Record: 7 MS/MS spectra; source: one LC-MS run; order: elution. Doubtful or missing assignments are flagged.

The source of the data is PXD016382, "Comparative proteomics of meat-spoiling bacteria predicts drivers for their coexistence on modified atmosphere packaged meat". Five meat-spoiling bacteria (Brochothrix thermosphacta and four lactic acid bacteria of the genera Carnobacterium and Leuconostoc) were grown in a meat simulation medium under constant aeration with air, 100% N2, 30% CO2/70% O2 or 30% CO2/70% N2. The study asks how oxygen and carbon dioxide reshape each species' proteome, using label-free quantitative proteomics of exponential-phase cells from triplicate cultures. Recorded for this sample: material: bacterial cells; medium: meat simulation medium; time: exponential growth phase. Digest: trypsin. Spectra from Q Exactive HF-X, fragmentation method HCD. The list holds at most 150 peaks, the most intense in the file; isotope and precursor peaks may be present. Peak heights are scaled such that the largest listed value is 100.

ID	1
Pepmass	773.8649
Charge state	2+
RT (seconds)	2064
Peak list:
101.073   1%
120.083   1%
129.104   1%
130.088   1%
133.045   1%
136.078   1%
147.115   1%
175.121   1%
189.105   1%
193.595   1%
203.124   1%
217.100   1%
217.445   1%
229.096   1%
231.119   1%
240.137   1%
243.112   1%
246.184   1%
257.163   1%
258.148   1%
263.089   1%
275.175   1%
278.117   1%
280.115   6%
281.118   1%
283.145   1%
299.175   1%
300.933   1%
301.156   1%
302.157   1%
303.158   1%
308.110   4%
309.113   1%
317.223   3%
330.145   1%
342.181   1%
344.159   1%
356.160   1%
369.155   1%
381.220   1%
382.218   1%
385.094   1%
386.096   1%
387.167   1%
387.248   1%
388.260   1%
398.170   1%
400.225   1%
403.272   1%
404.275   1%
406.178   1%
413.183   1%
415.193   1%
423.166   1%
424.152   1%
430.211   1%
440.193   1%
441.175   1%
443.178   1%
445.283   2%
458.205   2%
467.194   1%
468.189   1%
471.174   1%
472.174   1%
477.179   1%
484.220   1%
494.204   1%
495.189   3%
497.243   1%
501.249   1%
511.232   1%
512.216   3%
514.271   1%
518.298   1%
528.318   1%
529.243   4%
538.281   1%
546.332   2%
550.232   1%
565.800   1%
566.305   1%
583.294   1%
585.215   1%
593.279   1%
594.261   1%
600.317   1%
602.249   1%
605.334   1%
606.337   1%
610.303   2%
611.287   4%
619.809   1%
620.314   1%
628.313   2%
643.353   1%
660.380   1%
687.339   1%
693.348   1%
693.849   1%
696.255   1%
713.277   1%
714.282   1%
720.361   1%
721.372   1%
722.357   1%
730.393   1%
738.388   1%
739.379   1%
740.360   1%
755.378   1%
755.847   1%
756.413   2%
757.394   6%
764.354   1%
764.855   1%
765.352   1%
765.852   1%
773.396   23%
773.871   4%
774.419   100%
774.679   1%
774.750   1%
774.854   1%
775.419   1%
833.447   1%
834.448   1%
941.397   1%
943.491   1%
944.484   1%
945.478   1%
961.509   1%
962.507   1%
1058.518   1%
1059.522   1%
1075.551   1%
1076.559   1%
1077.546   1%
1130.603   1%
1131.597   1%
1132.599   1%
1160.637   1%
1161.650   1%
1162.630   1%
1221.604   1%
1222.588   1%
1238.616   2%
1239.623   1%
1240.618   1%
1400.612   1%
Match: C[Carbamidomethyl]FYNQLDSDKQK at M+1
Conf.: very strong, 99%
Fragment assignments: 147.115 is y(1), 275.175 is y(2), 403.272 is y(3), 518.298 is y(4), 605.334 is y(5), 720.361 is y(6), 833.447 is y(7), 961.509 is y(8), 1075.551 is y(9), 538.281 is y(9)^2, 1238.616 is y(10), 619.809 is y(10)^2, 693.348 is y(11)^2, 308.110 is b(2), 471.174 is b(3), 585.215 is b(4), 713.277 is b(5), 941.397 is b(7), 129.104 is y(1)-H2O, 130.088 is y(1)-NH3, 257.163 is y(2)-H2O, 258.148 is y(2)-NH3, 943.491 is y(8)-H2O, 944.484 is y(8)-NH3, 1058.518 is y(9)-NH3, 696.255 is b(5)-NH3, 133.045 is a(1), 280.115 is a(2), 443.178 is a(3), 764.354 is p-H2O^2, 764.855 is p-NH3^2, 406.178 is int(YNQ), 101.073 is imm(Q), 120.083 is imm(F), 136.078 is imm(Y), 281.118 is a(2) isotope, 309.113 is b(2) isotope, 404.275 is y(3) isotope, 472.174 is b(3) isotope, 606.337 is y(5) isotope, 620.314 is y(10)^2 isotope, 693.849 is y(11)^2 isotope, 714.282 is b(5) isotope, 765.352 is p-NH3^2 isotope, 765.852 is p-NH3^2 2nd isotope, 834.448 is y(7) isotope, 962.507 is y(8) isotope, 1059.522 is y(9)-NH3 isotope, 1076.559 is y(9) isotope, 1239.623 is y(10) isotope, 1240.618 is y(10) 2nd isotope

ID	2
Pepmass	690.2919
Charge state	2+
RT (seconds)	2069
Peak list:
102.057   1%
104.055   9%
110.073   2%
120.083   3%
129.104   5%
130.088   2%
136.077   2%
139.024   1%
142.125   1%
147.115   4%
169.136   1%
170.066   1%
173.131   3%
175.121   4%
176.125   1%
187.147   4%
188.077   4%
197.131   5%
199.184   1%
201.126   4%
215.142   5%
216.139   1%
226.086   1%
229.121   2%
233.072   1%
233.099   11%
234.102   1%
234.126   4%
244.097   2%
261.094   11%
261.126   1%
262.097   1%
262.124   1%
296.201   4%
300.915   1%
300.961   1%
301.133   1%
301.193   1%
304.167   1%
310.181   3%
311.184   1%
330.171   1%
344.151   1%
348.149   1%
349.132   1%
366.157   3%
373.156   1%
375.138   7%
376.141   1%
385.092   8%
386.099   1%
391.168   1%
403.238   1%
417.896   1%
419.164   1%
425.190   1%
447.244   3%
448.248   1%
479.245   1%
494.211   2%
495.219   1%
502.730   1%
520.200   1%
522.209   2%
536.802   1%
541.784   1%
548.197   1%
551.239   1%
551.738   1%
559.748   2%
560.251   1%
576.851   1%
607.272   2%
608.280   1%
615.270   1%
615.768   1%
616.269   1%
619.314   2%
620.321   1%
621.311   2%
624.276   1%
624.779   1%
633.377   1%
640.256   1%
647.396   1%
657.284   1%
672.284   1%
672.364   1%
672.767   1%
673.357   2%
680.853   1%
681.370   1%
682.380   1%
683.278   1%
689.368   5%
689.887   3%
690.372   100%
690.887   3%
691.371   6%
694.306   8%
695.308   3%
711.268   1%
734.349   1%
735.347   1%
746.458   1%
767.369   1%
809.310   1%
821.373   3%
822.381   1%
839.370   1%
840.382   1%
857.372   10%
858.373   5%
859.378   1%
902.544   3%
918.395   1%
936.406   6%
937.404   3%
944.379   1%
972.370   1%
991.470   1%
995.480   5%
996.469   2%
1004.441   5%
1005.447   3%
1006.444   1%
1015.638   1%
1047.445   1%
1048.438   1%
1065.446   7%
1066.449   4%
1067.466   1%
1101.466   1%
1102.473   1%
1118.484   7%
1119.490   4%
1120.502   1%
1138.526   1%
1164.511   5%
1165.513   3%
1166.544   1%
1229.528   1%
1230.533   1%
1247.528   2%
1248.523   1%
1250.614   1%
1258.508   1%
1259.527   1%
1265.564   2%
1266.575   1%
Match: MENFYSC[Carbamidomethyl]HYK at M+1
Conf.: very strong, 99%
Fragment assignments: 147.115 is y(1), 310.181 is y(2), 447.244 is y(3), 607.272 is y(4), 694.306 is y(5), 857.372 is y(6), 1004.441 is y(7), 502.730 is y(7)^2, 1118.484 is y(8), 559.748 is y(8)^2, 1247.528 is y(9), 261.094 is b(2), 375.138 is b(3), 522.209 is b(4), 129.104 is y(1)-H2O, 130.088 is y(1)-NH3, 839.370 is y(6)-H2O, 494.211 is y(7)-NH3^2, 1101.466 is y(8)-NH3, 551.239 is y(8)-NH3^2, 1229.528 is y(9)-H2O, 615.270 is y(9)-H2O^2, 233.099 is a(2), 226.086 is int(EN-H2O), 234.126 is int(NF-CO), 244.097 is int(EN), 262.124 is int(NF), 301.133 is int(HY), 373.156 is int(ENF-H2O), 391.168 is int(ENF), 425.190 is int(NFY), 548.197 is int(YSC[Carbamidomethyl]H), 102.057 is imm(E), 104.055 is imm(M), 110.073 is imm(H), 120.083 is imm(F), 136.077 is imm(Y), 234.102 is a(2) isotope, 262.097 is b(2) isotope, 311.184 is y(2) isotope, 376.141 is b(3) isotope, 448.248 is y(3) isotope, 551.738 is y(8)-NH3^2 isotope, 560.251 is y(8)^2 isotope, 608.280 is y(4) isotope, 615.768 is y(9)-H2O^2 isotope, 616.269 is y(9)-H2O^2 2nd isotope, 695.308 is y(5) isotope, 858.373 is y(6) isotope, 859.378 is y(6) 2nd isotope, 1005.447 is y(7) isotope, 1006.444 is y(7) 2nd isotope, 1102.473 is y(8)-NH3 isotope, 1119.490 is y(8) isotope, 1120.502 is y(8) 2nd isotope, 1230.533 is y(9)-H2O isotope, 1248.523 is y(9) isotope

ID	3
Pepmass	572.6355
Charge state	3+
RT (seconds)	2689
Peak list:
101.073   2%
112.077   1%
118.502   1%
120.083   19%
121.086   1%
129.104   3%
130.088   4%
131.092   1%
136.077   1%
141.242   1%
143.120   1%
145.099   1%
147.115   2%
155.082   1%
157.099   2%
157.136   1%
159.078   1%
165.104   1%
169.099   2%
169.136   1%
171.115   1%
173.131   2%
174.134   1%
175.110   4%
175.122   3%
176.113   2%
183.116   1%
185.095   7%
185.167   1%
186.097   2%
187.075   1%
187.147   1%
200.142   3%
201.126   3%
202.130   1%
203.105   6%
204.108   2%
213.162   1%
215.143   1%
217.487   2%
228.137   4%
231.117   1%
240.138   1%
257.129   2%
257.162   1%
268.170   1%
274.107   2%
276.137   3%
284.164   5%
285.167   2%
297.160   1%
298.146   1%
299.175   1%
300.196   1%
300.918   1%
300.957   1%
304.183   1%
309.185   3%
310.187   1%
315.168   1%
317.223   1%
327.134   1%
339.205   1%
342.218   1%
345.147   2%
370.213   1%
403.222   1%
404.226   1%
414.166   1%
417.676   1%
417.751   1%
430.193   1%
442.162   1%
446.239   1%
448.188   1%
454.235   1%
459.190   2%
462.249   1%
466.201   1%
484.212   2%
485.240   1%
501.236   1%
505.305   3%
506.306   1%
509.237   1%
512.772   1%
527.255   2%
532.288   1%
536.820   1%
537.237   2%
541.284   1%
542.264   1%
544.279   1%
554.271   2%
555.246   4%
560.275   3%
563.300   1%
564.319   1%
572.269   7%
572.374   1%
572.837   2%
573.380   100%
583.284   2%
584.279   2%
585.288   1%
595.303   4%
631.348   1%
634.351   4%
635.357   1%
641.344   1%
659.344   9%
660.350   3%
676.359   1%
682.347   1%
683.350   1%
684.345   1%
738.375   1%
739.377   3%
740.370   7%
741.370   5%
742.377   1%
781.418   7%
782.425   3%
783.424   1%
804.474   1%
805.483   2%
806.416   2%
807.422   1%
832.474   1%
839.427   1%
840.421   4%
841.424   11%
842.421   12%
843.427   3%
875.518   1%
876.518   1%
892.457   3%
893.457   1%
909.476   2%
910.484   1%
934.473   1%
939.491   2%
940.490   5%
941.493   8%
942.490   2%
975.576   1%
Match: KADTSGVFQFESTGIK at M+1
Conf.: very strong, 99%
Fragment assignments: 147.115 is y(1), 317.223 is y(3), 505.305 is y(5), 634.351 is y(6), 781.418 is y(7), 909.476 is y(8), 200.142 is b(2), 315.168 is b(3), 560.275 is b(6), 659.344 is b(7), 806.416 is b(8), 934.473 is b(9), 129.104 is y(1)-H2O, 130.088 is y(1)-NH3, 300.196 is y(3)-NH3, 201.126 is y(4)-NH3^2, 892.457 is y(8)-NH3, 446.239 is y(8)-H2O^2, 183.116 is b(2)-NH3, 297.160 is b(3)-H2O, 298.146 is b(3)-NH3, 485.240 is b(5)-H2O, 542.264 is b(6)-H2O, 631.348 is a(7), 101.073 is imm(Q), 120.083 is imm(F), 121.086 is imm(F) isotope, 131.092 is y(1)-NH3 isotope, 506.306 is y(5) isotope, 635.357 is y(6) isotope, 660.350 is b(7) isotope, 782.425 is y(7) isotope, 783.424 is y(7) 2nd isotope, 807.422 is b(8) isotope, 893.457 is y(8)-NH3 isotope, 910.484 is y(8) isotope

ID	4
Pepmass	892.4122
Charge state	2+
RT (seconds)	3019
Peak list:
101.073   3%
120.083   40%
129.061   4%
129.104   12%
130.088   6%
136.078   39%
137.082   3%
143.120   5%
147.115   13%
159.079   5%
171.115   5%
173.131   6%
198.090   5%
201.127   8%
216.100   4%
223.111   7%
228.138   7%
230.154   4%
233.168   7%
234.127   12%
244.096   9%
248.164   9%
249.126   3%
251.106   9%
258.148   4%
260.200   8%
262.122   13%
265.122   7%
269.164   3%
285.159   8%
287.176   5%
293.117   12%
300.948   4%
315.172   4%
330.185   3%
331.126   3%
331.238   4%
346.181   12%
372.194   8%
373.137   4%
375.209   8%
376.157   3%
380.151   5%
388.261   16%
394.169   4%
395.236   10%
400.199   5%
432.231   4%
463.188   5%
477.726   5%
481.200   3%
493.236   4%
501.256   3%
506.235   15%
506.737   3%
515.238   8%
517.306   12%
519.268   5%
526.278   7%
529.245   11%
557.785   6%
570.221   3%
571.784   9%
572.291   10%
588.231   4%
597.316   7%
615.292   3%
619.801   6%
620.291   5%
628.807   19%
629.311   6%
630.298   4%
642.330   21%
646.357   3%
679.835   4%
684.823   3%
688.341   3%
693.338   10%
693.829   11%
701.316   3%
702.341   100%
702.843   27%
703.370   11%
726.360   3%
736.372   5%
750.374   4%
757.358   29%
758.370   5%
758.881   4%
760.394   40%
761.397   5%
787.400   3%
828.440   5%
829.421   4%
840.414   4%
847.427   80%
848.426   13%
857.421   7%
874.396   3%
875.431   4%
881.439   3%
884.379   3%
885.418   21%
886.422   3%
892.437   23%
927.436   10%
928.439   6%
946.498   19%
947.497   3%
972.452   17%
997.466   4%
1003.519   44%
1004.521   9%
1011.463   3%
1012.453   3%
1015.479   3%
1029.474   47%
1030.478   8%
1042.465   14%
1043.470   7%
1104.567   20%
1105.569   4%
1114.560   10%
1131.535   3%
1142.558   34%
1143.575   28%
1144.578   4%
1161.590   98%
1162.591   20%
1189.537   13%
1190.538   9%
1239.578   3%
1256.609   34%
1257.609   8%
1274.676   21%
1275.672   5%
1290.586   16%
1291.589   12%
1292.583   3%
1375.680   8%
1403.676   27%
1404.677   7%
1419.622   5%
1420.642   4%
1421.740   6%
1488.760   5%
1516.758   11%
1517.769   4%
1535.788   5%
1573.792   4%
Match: ISYETFDSNEAMFTK at M+1
Conf.: very strong, 99%
Fragment assignments: 147.115 is y(1), 248.164 is y(2), 395.236 is y(3), 526.278 is y(4), 597.316 is y(5), 726.360 is y(6), 927.436 is y(8), 1042.465 is y(9), 1189.537 is y(10), 1290.586 is y(11), 1419.622 is y(12), 201.127 is b(2), 493.236 is b(4), 129.104 is y(1)-H2O, 130.088 is y(1)-NH3, 230.154 is y(2)-H2O, 701.316 is y(12)-H2O^2, 346.181 is b(3)-H2O, 173.131 is a(2), 120.083 is imm(F), 136.078 is imm(Y), 137.082 is imm(Y) isotope, 928.439 is y(8) isotope, 1043.470 is y(9) isotope, 1190.538 is y(10) isotope, 1291.589 is y(11) isotope, 1292.583 is y(11) 2nd isotope

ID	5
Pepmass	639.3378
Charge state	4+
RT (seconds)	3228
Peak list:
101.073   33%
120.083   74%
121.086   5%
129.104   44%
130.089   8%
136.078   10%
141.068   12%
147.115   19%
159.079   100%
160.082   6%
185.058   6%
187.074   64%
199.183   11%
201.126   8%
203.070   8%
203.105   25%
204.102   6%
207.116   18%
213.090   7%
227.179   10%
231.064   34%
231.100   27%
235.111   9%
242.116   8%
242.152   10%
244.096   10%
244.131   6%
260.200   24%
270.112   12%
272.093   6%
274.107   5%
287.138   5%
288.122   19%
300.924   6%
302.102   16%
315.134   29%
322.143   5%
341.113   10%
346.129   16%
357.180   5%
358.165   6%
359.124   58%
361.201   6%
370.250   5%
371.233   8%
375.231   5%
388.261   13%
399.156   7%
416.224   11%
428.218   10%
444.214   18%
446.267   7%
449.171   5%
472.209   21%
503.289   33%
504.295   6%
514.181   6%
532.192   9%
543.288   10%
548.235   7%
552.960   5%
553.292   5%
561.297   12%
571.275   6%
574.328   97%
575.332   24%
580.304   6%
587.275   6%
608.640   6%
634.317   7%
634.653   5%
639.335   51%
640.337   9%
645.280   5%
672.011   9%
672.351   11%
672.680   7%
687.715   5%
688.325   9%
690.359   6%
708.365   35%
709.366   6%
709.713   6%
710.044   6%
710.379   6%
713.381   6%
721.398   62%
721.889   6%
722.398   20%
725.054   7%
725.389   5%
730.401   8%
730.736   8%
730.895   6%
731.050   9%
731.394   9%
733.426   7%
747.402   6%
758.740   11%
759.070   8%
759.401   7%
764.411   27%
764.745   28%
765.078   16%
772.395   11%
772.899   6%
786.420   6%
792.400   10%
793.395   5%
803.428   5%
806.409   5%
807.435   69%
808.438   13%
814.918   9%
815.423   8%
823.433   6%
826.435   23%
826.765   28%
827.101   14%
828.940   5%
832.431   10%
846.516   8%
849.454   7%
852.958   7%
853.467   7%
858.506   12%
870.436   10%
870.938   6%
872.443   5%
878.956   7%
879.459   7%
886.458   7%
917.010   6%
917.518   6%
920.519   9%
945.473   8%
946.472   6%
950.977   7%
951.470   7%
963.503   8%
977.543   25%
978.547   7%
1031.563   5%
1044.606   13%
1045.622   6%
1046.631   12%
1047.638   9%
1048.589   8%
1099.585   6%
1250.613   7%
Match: DAQLLLEDIGGKENISAVTHCATR
Conf.: strong, 90%
Fragment assignments: 587.275 is y(5), 688.325 is y(6), 945.473 is y(9), 772.395 is y(15)^2, 828.940 is y(16)^2, 552.960 is y(16)^3, 886.458 is y(17)^2, 950.977 is y(18)^2, 634.317 is y(18)^3, 672.011 is y(19)^3, 709.713 is y(20)^3, 747.402 is y(21)^3, 187.074 is b(2), 315.134 is b(3), 428.218 is b(4), 159.079 is a(2), 287.138 is a(3), 639.335 is p^4, 101.073 is imm(Q), 160.082 is a(2) isotope, 553.292 is y(16)^3 isotope, 634.653 is y(18)^3 isotope, 672.351 is y(19)^3 isotope, 672.680 is y(19)^3 2nd isotope, 710.044 is y(20)^3 isotope, 710.379 is y(20)^3 2nd isotope, 772.899 is y(15)^2 isotope, 946.472 is y(9) isotope

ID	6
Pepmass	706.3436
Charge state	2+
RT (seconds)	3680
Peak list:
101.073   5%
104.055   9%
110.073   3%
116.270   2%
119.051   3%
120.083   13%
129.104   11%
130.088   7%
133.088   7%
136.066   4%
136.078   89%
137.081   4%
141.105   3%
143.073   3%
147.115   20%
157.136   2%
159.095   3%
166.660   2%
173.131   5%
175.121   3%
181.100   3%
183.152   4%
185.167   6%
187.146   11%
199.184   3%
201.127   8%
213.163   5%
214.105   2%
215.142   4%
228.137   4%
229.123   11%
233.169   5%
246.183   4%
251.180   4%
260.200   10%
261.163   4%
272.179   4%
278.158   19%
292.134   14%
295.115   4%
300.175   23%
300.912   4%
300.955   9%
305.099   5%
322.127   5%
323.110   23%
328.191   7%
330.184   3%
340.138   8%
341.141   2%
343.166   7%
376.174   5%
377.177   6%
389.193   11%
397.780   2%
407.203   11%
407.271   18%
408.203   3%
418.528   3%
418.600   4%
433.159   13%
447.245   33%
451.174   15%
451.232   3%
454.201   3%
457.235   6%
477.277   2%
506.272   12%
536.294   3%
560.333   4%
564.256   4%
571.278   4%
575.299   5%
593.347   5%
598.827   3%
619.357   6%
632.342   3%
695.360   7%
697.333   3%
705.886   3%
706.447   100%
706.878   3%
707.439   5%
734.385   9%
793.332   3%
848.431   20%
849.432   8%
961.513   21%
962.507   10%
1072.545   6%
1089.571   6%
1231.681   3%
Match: [Formyl]-MYQLNDIVEMK
Conf.: moderate, 80%
Fragment assignments: 147.115 is y(1), 278.158 is y(2), 407.203 is y(3), 506.272 is y(4), 619.357 is y(5), 734.385 is y(6), 848.431 is y(7), 961.513 is y(8), 1089.571 is y(9), 323.110 is b(2), 451.174 is b(3), 564.256 is b(4), 793.332 is b(6), 129.104 is y(1)-H2O, 130.088 is y(1)-NH3, 389.193 is y(3)-H2O, 1072.545 is y(9)-NH3, 305.099 is b(2)-H2O, 433.159 is b(3)-H2O, 295.115 is a(2), 697.333 is p-H2O^2, 185.167 is int(IV-CO), 201.127 is int(DI-CO), 213.163 is int(IV), 228.137 is int(LN), 229.123 is int(DI), 292.134 is int(YQ), 328.191 is int(DIV), 343.166 is int(LND), 457.235 is int(DIVE), 101.073 is imm(Q), 104.055 is imm(M), 136.078 is imm(Y), 137.081 is imm(Y) isotope, 408.203 is y(3) isotope, 849.432 is y(7) isotope

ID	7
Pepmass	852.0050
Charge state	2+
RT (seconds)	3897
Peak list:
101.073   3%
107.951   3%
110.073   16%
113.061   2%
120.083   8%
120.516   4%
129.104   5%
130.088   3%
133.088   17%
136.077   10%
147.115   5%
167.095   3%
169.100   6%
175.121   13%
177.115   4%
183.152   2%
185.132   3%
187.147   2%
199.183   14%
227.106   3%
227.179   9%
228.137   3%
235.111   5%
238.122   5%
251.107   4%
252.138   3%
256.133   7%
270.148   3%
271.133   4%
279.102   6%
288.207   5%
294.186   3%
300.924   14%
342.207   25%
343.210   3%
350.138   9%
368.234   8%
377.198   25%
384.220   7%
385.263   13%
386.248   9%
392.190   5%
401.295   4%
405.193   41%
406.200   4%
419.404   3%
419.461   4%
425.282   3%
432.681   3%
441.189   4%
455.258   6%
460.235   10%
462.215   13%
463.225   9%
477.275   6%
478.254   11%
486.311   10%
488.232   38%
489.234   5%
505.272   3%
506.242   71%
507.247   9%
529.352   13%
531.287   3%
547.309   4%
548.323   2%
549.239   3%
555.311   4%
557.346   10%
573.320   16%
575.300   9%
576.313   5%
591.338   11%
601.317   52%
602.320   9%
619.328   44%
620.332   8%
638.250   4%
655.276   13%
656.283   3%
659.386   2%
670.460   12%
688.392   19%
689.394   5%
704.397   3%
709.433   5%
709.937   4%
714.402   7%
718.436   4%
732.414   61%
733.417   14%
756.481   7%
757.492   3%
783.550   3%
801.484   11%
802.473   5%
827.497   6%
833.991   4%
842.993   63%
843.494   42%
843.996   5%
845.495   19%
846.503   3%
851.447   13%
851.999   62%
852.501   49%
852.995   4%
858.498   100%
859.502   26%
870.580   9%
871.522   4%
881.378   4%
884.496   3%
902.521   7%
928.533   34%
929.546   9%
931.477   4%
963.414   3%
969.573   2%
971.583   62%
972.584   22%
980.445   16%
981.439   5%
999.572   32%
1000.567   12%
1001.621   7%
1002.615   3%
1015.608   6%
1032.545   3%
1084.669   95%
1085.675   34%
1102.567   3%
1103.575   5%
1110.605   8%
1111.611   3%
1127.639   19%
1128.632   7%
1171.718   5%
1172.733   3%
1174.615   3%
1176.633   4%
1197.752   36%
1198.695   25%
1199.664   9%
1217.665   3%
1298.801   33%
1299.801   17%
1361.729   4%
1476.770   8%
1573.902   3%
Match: LN[Ammonia-loss]GHTILIGLMATPIR
Conf.: weak, 40%
Fragment assignments: 175.121 is y(1), 288.207 is y(2), 385.263 is y(3), 486.311 is y(4), 557.346 is y(5), 688.392 is y(6), 858.498 is y(8), 971.583 is y(9), 1084.669 is y(10), 1197.752 is y(11), 1298.801 is y(12), 718.436 is y(13)^2, 405.193 is b(4), 506.242 is b(5), 619.328 is b(6), 732.414 is b(7), 845.495 is b(8), 902.521 is b(9), 1015.608 is b(10), 368.234 is y(3)-NH3, 709.433 is y(13)-H2O^2, 251.107 is b(3)-NH3, 488.232 is b(5)-H2O, 601.317 is b(6)-H2O, 714.402 is b(7)-H2O, 377.198 is a(4), 842.993 is p-H2O^2, 851.999 is p^2, 199.183 is int(IL-CO), 227.179 is int(IL), 252.138 is int(ATP-H2O), 270.148 is int(ATP), 110.073 is imm(H), 406.200 is b(4) isotope, 489.234 is b(5)-H2O isotope, 507.247 is b(5) isotope, 602.320 is b(6)-H2O isotope, 620.332 is b(6) isotope, 689.394 is y(6) isotope, 709.937 is y(13)-H2O^2 isotope, 733.417 is b(7) isotope, 843.494 is p-H2O^2 isotope, 843.996 is p-H2O^2 2nd isotope, 846.503 is b(8) isotope, 852.501 is p^2 isotope, 859.502 is y(8) isotope, 972.584 is y(9) isotope, 1085.675 is y(10) isotope, 1299.801 is y(12) isotope